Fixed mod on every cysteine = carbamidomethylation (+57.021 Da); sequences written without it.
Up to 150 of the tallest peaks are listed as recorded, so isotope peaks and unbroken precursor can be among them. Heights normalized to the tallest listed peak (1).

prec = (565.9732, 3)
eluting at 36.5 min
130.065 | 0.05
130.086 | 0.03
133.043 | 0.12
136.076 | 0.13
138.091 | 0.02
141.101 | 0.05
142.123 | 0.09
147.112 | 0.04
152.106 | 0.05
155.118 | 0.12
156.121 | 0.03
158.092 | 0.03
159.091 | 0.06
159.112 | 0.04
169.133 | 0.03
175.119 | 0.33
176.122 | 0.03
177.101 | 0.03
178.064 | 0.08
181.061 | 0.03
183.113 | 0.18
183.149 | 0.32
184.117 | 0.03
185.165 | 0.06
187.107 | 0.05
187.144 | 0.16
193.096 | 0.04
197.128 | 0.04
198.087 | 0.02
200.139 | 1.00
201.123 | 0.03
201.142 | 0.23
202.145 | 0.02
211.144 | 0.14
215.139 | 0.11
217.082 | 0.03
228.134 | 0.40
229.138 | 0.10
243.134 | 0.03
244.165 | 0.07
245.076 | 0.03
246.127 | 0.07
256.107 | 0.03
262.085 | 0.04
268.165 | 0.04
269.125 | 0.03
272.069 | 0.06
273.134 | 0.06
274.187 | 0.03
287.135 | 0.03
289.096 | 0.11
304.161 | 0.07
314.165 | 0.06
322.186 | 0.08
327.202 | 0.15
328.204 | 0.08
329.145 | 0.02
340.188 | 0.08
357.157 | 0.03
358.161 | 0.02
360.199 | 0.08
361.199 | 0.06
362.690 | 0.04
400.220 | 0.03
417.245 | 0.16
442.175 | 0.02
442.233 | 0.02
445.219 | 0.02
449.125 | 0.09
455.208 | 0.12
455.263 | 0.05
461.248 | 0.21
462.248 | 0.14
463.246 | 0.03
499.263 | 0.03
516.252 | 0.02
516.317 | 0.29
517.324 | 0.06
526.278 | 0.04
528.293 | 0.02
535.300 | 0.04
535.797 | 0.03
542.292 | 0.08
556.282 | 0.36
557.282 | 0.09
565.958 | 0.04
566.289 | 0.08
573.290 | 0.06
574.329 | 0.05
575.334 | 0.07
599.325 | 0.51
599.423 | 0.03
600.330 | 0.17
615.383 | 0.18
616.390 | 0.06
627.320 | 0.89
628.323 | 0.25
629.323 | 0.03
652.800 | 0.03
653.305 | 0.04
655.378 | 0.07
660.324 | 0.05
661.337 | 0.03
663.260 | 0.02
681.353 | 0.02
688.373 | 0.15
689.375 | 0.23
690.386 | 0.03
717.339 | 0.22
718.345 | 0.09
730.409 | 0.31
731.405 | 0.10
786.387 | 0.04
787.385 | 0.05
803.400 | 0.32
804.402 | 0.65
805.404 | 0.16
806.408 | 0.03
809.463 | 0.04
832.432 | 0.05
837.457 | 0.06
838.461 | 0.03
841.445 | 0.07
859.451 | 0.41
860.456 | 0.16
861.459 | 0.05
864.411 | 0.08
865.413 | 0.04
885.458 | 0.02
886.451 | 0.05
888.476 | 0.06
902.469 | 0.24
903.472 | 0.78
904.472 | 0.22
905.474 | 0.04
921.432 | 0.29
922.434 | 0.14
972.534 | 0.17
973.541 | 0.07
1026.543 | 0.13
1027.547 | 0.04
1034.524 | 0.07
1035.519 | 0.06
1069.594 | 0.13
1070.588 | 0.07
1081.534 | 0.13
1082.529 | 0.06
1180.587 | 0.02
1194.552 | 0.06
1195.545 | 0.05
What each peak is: none made
Possible identities: not identified
Neutral mass: 1694.898 Da

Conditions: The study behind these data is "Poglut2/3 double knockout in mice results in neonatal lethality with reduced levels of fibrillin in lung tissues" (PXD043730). Organism(s): Mus musculus. Digest: trypsin. Instrument: Q Exactive; fragmentation: HCD.